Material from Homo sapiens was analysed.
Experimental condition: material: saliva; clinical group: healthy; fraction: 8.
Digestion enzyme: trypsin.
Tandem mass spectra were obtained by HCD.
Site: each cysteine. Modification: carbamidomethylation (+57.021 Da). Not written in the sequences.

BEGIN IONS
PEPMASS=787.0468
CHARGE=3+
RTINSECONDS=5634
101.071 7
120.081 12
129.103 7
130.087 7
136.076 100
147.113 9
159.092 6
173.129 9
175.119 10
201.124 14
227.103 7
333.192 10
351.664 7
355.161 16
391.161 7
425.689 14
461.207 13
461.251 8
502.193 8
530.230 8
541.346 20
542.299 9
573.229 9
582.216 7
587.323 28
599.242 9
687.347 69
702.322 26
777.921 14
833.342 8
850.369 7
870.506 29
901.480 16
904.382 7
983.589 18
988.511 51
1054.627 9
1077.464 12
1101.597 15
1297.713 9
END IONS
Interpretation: [Carbamyl]-QSN[Deamidated]NKYAASSYLSLTPEQWK
Probability: 0.40
Competing matches: [Carbamyl]-QSNN[Deamidated]KYAASSYLSLTPEQWK 0.35; [Carbamyl]-Q[Deamidated]SNNKYAASSYLSLTPEQWK 0.10
Positional isomers that this scan does not fully resolve.
Annotated peaks, taking the likeliest candidate:
y(1)	147.11
y(2)	333.19
y(3)	461.25
y(5)	687.35
y(7)	901.48
y(8)	988.51
y(9)	1101.60
b(7)	850.37
b(7)(2+)	425.69
b(8)(2+)	461.21
y(1)-18	129.10
y(1)-17	130.09
y(9)-18(2+)	542.30
b(5)-17	599.24
b(7)-17	833.34
b(8)-17	904.38
b(10)-18	1077.46
internal LS-28	173.13
internal LS	201.12
internal PE	227.10
internal PEQ	355.16
imm. Q	101.07
imm. Y	136.08
imm. W	159.09